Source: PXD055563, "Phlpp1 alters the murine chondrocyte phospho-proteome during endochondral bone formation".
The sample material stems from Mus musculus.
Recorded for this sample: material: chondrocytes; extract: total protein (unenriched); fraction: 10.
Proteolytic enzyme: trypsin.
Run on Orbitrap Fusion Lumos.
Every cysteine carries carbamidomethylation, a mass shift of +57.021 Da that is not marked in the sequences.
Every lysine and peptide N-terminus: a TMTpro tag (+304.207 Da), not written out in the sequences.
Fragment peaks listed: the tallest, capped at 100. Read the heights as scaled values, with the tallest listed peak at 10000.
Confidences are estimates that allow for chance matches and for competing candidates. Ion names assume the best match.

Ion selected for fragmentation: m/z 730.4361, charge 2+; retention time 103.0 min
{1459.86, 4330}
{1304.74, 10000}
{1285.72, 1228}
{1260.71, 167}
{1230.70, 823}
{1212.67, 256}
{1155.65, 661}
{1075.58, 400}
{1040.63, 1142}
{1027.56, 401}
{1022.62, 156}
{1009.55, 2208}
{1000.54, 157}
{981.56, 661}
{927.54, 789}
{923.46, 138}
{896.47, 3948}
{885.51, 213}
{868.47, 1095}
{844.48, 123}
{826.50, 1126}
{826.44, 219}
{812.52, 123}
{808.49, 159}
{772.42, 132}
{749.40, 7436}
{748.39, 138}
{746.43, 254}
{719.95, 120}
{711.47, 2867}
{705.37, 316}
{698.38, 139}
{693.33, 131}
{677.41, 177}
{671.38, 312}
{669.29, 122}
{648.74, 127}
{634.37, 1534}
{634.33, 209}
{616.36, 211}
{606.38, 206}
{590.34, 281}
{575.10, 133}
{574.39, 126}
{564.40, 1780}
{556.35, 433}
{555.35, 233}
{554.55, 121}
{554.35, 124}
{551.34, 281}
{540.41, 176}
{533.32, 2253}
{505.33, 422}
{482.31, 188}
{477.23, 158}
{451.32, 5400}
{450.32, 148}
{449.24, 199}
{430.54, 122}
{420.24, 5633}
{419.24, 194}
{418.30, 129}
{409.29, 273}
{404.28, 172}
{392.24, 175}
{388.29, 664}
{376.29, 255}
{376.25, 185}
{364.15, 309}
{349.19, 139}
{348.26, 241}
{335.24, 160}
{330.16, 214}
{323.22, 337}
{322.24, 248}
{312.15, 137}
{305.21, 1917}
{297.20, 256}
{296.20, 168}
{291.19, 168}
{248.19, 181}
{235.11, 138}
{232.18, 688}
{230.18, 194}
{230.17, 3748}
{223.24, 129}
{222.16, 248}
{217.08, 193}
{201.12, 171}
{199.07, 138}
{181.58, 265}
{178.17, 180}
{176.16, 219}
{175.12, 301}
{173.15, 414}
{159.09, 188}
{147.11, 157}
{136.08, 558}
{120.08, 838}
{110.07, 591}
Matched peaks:
* 120.08 = Imm-F
* 199.07 = internal-TD-H2O
* 217.08 = internal-TD
* 305.21 = whole tag
* 312.15 = internal-LTD-H2O
* 330.16 = internal-LTD
* 364.15 = internal-TDF
* 392.24 = a1
* 420.24 = b1
* 451.32 = y1
* 477.23 = internal-LTDF
* 505.33 = a2
* 533.32 = b2
* 564.40 = y2
* 606.38 = a3
* 616.36 = b3-H2O
* 634.37 = b3
* 711.47 = y3
* 749.40 = b4
* 808.49 = y4-H2O
* 826.50 = y4
* 868.47 = a5
* 896.47 = b5
* 927.54 = y5
* 981.56 = a6
* 1009.55 = b6
* 1022.62 = y6-H2O
* 1040.63 = y6
* 1459.86 = precursor
ID: DLTDFLK (very strong)
Modified residues: only the fixed ones; Chemical formula: C55[13C]14H112N10[15N]4O19; Calculated mass: 1458.8579 Da; Precursor error: -0.2 ppm; Intensity explained: 60%; Bond coverage: 6 of 6; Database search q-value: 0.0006; Species: Mus musculus; Observed mass: 1458.858 Da; Stretches of unproven order: none